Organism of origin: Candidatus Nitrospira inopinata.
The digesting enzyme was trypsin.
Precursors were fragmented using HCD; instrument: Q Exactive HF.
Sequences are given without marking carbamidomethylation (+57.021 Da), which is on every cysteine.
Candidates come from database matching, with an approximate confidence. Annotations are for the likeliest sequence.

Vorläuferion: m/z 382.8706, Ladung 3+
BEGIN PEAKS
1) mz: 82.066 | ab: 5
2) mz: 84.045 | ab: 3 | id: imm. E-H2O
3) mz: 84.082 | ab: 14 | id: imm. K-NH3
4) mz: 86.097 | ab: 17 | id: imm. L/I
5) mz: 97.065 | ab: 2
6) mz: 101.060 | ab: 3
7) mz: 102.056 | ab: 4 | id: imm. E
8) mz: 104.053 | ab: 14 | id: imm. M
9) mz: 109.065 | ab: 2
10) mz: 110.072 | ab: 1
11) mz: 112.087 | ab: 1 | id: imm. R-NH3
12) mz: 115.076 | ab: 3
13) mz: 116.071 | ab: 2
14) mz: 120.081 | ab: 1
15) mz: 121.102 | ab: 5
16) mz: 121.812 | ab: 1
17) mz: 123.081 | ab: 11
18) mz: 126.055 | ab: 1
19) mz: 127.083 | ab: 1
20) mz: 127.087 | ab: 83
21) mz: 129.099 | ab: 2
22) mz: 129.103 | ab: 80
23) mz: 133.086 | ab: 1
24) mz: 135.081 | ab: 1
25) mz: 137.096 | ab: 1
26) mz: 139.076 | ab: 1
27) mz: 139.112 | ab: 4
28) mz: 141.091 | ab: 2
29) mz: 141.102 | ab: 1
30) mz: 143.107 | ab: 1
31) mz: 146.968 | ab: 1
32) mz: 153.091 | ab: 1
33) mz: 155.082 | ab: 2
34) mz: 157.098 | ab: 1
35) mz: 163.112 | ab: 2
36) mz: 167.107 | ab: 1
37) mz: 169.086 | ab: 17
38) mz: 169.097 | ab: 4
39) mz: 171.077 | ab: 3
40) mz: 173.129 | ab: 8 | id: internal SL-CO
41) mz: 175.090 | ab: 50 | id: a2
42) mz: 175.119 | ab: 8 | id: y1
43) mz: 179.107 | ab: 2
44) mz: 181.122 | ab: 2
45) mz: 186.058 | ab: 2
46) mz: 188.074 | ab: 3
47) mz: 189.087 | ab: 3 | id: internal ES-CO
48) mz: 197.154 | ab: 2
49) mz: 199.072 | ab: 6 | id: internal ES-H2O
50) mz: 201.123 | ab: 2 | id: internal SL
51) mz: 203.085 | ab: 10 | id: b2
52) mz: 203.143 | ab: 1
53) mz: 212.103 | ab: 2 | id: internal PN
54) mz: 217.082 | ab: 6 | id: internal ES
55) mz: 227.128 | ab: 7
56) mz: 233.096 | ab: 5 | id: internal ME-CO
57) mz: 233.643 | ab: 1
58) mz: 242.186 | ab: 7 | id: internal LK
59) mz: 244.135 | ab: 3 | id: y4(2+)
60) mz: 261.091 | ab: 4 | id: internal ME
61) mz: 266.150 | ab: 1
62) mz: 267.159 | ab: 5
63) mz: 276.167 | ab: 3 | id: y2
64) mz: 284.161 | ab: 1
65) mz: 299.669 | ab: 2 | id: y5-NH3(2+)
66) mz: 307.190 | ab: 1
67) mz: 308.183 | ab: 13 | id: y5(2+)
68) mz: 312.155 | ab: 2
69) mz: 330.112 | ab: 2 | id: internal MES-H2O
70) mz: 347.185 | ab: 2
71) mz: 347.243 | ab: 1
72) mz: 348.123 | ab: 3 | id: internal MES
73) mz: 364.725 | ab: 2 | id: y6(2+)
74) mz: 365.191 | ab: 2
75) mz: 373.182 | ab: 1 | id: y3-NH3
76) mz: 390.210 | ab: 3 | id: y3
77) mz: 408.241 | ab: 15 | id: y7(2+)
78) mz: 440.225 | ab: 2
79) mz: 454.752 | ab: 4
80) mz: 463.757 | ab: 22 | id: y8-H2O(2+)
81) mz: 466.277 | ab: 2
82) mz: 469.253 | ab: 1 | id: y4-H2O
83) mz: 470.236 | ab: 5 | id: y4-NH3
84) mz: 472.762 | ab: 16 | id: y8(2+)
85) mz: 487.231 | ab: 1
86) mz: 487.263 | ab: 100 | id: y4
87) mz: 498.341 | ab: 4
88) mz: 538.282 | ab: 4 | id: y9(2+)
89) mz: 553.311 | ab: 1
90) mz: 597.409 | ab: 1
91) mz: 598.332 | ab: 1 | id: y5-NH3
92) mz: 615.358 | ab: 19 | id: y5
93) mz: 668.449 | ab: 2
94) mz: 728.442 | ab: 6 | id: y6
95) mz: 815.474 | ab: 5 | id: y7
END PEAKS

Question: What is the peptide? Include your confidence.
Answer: AMESLKPNTR - firm

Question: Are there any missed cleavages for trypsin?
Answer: Missed sites: 0.